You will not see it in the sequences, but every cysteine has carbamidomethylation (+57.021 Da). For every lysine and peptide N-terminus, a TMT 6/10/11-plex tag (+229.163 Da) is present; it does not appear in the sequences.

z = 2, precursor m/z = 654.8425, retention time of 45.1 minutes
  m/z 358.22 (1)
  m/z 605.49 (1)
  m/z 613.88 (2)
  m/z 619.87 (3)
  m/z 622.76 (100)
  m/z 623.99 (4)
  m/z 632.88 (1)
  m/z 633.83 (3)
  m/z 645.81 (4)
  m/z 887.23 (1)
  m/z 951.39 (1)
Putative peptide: QGAASM(+15.99)LTER - uncertain, 60%
Observed mass: 1307.670 Da
Fragment matches: 358.22 b(1) | 645.81 precursor-H2O 2+

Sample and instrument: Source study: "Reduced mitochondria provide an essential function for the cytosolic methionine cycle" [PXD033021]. Species of origin: Paratrimastix pyriformis. Recorded for this sample: material: cells; tmt channels: differential centrifugation subcellular fractions (LOPIT). Protease used: trypsin. Setup: Orbitrap Fusion, CID. Expect fragment mass errors of up to 0.5 m/z.